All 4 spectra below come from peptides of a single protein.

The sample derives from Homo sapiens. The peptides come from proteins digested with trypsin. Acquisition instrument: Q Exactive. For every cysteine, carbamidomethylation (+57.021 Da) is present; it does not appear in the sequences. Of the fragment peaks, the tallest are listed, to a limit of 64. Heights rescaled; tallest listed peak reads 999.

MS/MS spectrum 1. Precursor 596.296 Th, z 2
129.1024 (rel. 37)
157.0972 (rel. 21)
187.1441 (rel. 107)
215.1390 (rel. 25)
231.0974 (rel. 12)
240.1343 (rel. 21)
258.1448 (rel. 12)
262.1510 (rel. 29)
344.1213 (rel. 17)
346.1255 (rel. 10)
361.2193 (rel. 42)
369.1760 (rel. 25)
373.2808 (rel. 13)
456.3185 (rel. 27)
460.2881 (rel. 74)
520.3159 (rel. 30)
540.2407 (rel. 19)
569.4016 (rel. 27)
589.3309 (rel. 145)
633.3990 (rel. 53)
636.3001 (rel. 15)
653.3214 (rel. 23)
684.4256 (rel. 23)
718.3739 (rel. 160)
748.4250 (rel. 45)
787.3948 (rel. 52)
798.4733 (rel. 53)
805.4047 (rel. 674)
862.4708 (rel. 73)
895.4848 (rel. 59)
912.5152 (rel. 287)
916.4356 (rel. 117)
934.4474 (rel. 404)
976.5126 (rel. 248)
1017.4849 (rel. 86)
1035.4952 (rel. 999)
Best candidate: [+43.0058]-ITESEEVVSR
Match confidence: probable, 85%
Not ruled out: none
Peak labels:
262.1510  y2 +SR
361.2193  y3 +V
460.2881  y4 +V
589.3309  y5 +E
718.3739  y6 +E
805.4047  y7 +S
934.4474  y8 +E
1035.4952  y9 +T
157.0972  b1 +[+43.0058]-I
258.1448  b2 +T
787.3948  y7-H2O
916.4356  y8-H2O
240.1343  b2-H2O
369.1760  b3-H2O
129.1024  a1
231.0974  TE internal
346.1255  ESE internal

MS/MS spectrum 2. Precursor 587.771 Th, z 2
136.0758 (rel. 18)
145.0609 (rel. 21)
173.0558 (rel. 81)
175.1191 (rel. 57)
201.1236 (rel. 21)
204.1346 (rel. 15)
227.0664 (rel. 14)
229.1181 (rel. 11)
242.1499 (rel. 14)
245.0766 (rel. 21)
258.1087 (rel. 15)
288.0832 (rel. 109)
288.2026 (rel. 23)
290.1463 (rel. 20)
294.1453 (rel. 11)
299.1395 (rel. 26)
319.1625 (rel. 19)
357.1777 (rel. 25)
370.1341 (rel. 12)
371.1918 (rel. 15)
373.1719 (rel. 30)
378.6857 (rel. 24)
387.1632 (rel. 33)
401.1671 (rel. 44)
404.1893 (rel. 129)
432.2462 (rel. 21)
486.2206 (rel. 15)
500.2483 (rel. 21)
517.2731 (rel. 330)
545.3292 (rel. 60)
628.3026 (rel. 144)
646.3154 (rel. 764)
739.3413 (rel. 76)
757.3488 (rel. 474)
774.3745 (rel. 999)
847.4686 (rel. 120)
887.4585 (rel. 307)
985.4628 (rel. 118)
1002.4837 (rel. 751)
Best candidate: [+43.0058]-EDLQELNDR
Match confidence: probable, 90%
Not ruled out: none
Peak labels:
175.1191  y1 +R
290.1463  y2 +D
404.1893  y3 +N
517.2731  y4 +L
646.3154  y5 +E
774.3745  y6 +Q
887.4585  y7 +L
1002.4837  y8 +D
173.0558  b1 +[+43.0058]-E
288.0832  b2 +D
401.1671  b3 +L
387.1632  y3-NH3
500.2483  y4-NH3
628.3026  y5-H2O
757.3488  y6-NH3
378.6857  y6-H2O++
985.4628  y8-NH3
145.0609  a1
373.1719  a3
201.1236  DL-CO internal
229.1181  DL internal
242.1499  LQ internal
258.1087  QE internal
357.1777  DLQ internal
371.1918  LQE internal
486.2206  DLQE internal

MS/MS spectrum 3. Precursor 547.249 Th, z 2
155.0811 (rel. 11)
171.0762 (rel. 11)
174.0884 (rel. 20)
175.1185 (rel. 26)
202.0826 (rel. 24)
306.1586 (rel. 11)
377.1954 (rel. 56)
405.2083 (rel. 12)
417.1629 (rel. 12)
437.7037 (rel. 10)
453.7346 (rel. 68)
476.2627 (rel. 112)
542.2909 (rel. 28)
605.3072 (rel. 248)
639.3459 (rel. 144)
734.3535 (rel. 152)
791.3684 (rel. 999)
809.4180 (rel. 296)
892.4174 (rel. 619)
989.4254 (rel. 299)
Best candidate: NSTGEEVAMR
Match confidence: secure, 99%
Not ruled out: none
Peak labels:
175.1185  y1 +R
306.1586  y2 +M
377.1954  y3 +A
476.2627  y4 +V
605.3072  y5 +E
734.3535  y6 +E
791.3684  y7 +G
892.4174  y8 +T
202.0826  b2 +NS
437.7037  y8-H2O++
174.0884  a2
417.1629  TGEE internal

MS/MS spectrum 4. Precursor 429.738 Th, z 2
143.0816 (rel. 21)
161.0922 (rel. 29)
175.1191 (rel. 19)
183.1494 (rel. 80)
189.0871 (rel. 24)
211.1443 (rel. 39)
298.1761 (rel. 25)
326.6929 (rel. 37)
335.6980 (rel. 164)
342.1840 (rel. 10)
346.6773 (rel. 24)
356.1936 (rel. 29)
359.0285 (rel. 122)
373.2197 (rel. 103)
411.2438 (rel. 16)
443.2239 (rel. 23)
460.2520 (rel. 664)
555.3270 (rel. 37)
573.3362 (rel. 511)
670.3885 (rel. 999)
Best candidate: STPLSPTR
Match confidence: secure, 99%
Not ruled out: none
Peak labels:
175.1191  y1 +R
373.2197  y3 +PT
460.2520  y4 +S
573.3362  y5 +L
670.3885  y6 +P
335.6980  y6++
189.0871  b2 +ST
356.1936  y3-NH3
443.2239  y4-NH3
555.3270  y5-H2O
326.6929  y6-H2O++
161.0922  a2
183.1494  PL-CO internal
211.1443  PL internal
298.1761  PLS internal

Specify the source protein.
Prelamin-A/C (LMNA, P02545).

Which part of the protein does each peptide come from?
STPLSPTR (18-25), EDLQELNDR (33-41), ITESEEVVSR (63-72), NSTGEEVAMR (532-541).

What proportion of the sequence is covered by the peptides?
37 of 664 amino acid residues (6%).